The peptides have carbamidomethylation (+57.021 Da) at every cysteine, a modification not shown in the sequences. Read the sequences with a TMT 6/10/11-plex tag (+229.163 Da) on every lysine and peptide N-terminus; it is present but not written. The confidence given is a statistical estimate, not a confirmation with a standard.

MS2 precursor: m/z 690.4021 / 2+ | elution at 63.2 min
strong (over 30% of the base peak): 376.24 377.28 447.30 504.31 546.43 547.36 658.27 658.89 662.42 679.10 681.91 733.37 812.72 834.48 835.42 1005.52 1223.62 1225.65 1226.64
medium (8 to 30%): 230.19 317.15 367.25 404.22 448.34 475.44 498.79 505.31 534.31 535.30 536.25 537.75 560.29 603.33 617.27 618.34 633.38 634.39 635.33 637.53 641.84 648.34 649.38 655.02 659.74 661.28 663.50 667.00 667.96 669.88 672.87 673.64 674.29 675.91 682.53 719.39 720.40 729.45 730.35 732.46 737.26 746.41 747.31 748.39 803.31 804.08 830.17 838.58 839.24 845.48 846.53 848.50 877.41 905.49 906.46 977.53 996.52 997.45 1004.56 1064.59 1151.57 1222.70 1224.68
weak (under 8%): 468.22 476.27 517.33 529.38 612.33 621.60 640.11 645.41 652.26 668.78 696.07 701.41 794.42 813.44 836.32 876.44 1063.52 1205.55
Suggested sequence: SSMIADAVK - near certain
Mods: only the fixed ones
Elemental formula: C54[13C]8H108N12[15N]2O18S
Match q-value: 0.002
Source protein: Isocitrate dehydrogenase [NAD] subunit beta, mitochondrial (IDH3B, O43837)
Position in protein: 342-350
Protein's organism: Homo sapiens
Assigned peaks: 317.15 -> b(1), 376.24 -> a(2) or y(1), 404.22 -> b(2), 475.44 -> y(2), 517.33 -> b(3)-H2O, 529.38 -> y(3)-NH3, 535.30 -> b(3), 546.43 -> y(3), 648.34 -> b(4), 661.28 -> y(4), 701.41 -> b(5)-H2O, 719.39 -> b(5), 732.46 -> y(5), 834.48 -> b(6), 845.48 -> y(6), 905.49 -> b(7), 1004.56 -> b(8), 1063.52 -> y(8)

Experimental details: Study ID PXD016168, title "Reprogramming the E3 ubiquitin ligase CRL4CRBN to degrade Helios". Sample origin: Homo sapiens. The sample: run type: fraction series; strain: Jurkat; material: cells; health: T-cell acute lymphoblastic leukemia cell line; time: 4 hours; tmt channels: vehicle (DMSO) x3, ALV1 1 µM, ALV2 1 µM; fraction: 3. Enzymatic digestion was performed using trypsin. Instrument used: Orbitrap Fusion Lumos. Fragmentation used: CID. MS2 resolution: low (0.5 m/z tolerance).